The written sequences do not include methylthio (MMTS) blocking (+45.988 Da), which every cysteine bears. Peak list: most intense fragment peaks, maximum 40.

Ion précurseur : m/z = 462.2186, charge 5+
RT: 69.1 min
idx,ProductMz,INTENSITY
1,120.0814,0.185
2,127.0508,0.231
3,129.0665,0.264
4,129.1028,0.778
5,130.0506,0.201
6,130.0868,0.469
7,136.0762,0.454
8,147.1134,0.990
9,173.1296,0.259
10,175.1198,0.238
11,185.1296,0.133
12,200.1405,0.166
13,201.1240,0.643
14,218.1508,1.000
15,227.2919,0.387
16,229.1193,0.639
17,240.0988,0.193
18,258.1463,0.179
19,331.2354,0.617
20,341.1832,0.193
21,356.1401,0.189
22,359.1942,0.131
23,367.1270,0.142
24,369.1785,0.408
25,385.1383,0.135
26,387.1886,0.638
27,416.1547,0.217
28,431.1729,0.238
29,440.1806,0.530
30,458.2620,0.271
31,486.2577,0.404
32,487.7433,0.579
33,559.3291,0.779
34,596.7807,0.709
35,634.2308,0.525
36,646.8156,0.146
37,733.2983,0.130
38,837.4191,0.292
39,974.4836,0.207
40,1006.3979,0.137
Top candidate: VETGVEQGDTVSMHYDPMIAK
How sure: 99%
Chemical formula: C98H155N25O35S2
Error: +0.3 ppm
Neutral mass: 2306.057 Da
Peak assignments:
mz,ion
147.1134,y1 +K
218.1508,y2 +A
331.2354,y3 +I
559.3291,y5 +PM
837.4191,y7 +YD
974.4836,y8 +H
487.7433,y8++
369.1785,y9+++ +M
596.7807,y10++ +S
229.1193,b2 +VE
387.1886,b4 +TG
486.2577,b5 +V
129.1028,y1-H2O
130.0868,y1-NH3
200.1405,y2-H2O
201.1240,a2
359.1942,a4
458.2620,a5
185.1296,int IA
258.1463,int TGV
356.1401,int SMH
416.1547,int HYD
136.0762,imm Y

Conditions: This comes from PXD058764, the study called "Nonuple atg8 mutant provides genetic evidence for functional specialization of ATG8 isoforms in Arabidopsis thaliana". Organism: Arabidopsis thaliana. Conditions of this sample: strain: Col-0; material: seedlings, 7-day-old; extract: streptavidin pull-down of biotinylated proteins, on-bead trypsin digest. Proteolysis was carried out with trypsin. The instrument in this experiment was Orbitrap Exploris 480; ions were fragmented by HCD.